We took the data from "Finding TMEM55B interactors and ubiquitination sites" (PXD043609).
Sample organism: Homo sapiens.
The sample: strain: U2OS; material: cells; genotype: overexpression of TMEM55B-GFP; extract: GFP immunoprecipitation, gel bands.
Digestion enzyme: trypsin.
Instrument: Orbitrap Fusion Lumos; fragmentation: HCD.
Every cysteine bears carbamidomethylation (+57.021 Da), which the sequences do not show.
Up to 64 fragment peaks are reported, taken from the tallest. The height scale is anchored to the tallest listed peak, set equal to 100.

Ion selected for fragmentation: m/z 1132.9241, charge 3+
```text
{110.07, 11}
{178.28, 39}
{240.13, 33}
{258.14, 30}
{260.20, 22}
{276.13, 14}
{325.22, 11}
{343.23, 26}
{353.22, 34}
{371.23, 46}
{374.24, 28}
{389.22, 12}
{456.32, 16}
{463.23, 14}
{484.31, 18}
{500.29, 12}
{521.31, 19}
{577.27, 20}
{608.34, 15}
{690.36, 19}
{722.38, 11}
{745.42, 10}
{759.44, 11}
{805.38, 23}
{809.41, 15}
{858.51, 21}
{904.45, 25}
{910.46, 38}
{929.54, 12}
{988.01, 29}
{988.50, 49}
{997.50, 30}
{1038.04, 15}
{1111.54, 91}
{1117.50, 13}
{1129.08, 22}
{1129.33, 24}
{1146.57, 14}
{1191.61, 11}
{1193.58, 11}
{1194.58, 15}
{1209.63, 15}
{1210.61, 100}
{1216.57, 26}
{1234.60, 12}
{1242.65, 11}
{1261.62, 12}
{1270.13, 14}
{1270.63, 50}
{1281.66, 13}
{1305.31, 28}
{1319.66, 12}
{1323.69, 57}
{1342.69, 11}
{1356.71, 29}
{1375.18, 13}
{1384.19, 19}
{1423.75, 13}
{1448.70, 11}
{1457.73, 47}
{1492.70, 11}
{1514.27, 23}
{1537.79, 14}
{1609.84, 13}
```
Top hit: IGSIIFQVASGDITKEEADVIVNSTSNSFNLK 0.99
Modifications: none
Elemental formula: C149H242N38O52
Calculated mass: 3395.7460 Da
Explained intensity: 60%
Bond coverage: 19 of 31
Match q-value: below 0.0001
Protein: Protein mono-ADP-ribosyltransferase PARP14 (PARP14, Q460N5)
Taxon: Homo sapiens
Precursor neutral mass: 3395.750 Da
Annotated peaks:
m/z 240.13: b3-H2O+
m/z 258.14: b3+
m/z 260.20: y2+
m/z 276.13: int FQ
m/z 343.23: a4+
m/z 353.22: b4-H2O+
m/z 371.23: b4+
m/z 374.24: y3+
m/z 389.22: int IFQ
m/z 456.32: a5+
m/z 484.31: b5+
m/z 521.31: y4+
m/z 608.34: y5+
m/z 722.38: y6+
m/z 759.44: b7+
m/z 809.41: y7+
m/z 858.51: b8+
m/z 910.46: y8+
m/z 929.54: b9+
m/z 988.01: b19++
m/z 988.50: b19++ isotope
m/z 997.50: y9+
m/z 1111.54: y10+
m/z 1193.58: y11-NH3+
m/z 1194.58: y11-NH3+ isotope
m/z 1210.61: y11+
m/z 1234.60: y23++
m/z 1261.62: y24-NH3++
m/z 1270.13: y24++
m/z 1319.66: y25++
m/z 1323.69: y12+
m/z 1375.18: y26-NH3++
m/z 1448.70: y27-NH3++
m/z 1537.79: y14+